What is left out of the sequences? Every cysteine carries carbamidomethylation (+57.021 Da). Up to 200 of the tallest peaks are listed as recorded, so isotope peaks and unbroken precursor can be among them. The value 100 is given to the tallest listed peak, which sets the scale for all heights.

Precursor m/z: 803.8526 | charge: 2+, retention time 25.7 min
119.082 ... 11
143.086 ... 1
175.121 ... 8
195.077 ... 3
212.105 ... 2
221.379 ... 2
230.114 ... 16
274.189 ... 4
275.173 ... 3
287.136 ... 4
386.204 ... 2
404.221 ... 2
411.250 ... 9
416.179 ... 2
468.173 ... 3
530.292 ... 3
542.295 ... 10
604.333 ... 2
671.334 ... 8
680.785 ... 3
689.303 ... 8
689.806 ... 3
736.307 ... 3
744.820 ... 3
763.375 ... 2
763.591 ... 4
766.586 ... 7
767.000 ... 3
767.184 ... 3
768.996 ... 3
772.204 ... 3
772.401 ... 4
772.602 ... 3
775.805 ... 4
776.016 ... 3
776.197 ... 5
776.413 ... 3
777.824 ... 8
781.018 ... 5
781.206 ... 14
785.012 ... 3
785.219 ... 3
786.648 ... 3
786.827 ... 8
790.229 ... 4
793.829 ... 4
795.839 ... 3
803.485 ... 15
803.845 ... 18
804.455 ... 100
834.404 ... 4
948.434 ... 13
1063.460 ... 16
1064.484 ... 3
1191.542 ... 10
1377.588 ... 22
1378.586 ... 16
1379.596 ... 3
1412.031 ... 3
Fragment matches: 175.121 (y(1) +R), 274.189 (y(2) +V), 411.250 (y(3) +H), 542.295 (y(4) +M), 671.334 (y(5) +E), 834.404 (y(6) +Y), 948.434 (y(7) +N), 1063.460 (y(8) +D), 1191.542 (y(9) +Q), 1377.588 (y(11) +GE), 689.303 (y(11) 2+), 230.114 (b(2) +TQ), 287.136 (b(3) +G), 416.179 (b(4) +E), 680.785 (y(11)-NH3 2+), 744.820 (y(12)-NH3 2+), 212.105 (b(2)-H2O), 689.806 (y(11) 2+ isotope), 1378.586 (y(11) isotope), 1379.596 (y(11) 2nd isotope)
Proposed sequence: TQGEQDNYEMHVR
Reliability: 99%
Chemical formula: C65H99N21O25S
Species: Homo sapiens

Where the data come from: Organism of origin: Homo sapiens. MS2 fragmentation method: HCD.